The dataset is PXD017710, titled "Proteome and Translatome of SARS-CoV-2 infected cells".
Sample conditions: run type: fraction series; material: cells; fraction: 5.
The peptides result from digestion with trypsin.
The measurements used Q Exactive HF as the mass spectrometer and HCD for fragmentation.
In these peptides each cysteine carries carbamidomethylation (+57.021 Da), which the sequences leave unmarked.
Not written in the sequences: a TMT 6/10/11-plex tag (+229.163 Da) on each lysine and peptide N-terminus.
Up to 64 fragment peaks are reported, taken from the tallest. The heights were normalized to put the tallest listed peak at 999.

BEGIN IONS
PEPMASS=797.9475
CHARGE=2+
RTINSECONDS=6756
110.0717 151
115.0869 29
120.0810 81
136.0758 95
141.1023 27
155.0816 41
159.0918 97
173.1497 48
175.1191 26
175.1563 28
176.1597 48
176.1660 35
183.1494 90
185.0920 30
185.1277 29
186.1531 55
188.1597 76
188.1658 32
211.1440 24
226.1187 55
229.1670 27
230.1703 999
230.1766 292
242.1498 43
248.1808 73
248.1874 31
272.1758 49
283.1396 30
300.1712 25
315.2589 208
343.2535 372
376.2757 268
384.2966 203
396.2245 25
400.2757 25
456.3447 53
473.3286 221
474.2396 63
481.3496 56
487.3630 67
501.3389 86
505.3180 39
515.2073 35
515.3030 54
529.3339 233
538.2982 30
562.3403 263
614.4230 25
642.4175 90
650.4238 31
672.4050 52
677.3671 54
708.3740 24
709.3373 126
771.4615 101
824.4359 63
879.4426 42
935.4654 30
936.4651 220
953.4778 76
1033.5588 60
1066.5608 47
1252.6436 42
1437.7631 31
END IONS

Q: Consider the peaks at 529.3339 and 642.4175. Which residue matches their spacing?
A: For a gap of 113.0836, the match is leucine or isoleucine (L/I), with residue mass 113.0841.

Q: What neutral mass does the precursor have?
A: In daltons, 1593.880, from (m/z − 1.00728) × 2.

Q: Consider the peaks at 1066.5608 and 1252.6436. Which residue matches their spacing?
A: Measured gap 186.0828 versus residue mass 186.0793: a match to tryptophan (W).

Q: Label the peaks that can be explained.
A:
y1 376.2757
y2 505.3180
y3 562.3403
y4 677.3671
y5 824.4359
y6 953.4778
y7 1066.5608
y8 1252.6436
b1 343.2535
b2 529.3339
b3 642.4175
b4 771.4615
b6 1033.5588
y6-H2O 935.4654
a1 315.2589
a2 501.3389
a3 614.4230
internal WI-CO 272.1758
internal WI 300.1712
F immonium 120.0810
W immonium 159.0918
tag ion 230.1703

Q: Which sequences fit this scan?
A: LWIEFDGEK (99%)

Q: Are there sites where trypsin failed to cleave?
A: Zero.

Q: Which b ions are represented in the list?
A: b1, b2, b3, b4 and b6.

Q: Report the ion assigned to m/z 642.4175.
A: m/z 642.4175 is b3: the first 3 residues (LWI), charge 1+.